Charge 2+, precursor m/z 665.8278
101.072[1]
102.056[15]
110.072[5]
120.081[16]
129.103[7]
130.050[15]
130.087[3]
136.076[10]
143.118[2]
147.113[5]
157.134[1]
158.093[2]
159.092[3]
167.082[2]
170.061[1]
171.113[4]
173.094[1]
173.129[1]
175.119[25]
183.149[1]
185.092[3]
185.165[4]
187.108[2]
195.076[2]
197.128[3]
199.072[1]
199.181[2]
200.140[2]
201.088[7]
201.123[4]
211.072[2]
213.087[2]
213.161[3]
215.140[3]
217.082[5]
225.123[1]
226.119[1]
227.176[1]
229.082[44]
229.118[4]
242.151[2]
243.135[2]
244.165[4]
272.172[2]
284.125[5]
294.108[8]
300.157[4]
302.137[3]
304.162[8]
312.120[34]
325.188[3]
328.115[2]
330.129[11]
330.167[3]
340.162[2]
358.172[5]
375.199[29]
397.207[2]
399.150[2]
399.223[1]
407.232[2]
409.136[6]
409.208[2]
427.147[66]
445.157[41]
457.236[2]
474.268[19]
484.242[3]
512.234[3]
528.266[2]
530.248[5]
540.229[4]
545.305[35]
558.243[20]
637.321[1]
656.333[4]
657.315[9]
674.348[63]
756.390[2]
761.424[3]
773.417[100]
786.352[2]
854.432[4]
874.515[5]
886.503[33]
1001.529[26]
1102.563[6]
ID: GELVT(fo)EVEVGDR (60%); alternatively GIEIEDEEAGLR (5%)
Another sequence also explains some of the peaks.
Observed mass: 1329.641 Da
What each peak is (top candidate):
- Imm-E, 102.06
- y1-NH3, 158.09
- y1, 175.12
- b3, 300.16
- b4, 399.22
- b5, 528.27
- y5-NH3, 558.24
- y11++, 637.32
- y6-H2O, 656.33
- b6, 657.32
- y6, 674.35
- b7, 756.39
- y7-NH3, 786.35

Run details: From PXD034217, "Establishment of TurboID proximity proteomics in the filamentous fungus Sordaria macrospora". The sample analysed here came from Sordaria macrospora. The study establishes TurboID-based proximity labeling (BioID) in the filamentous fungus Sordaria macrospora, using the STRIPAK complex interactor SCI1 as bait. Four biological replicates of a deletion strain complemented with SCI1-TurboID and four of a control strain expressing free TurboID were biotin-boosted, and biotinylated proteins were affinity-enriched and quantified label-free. The sample: material: mycelium; medium: Sordaria Westergaard's medium with 50 nM biotin and 40 mg/L arginine; time: 4 days growth; treatment: biotin boost 10 µM, 30 min; extract: biotin affinity purification (Strep-Tactin). Proteolysis: trypsin. The data come from Q Exactive HF. The peak lists were processed by MaxQuant, which moves fragments of known charge to their 1+ m/z.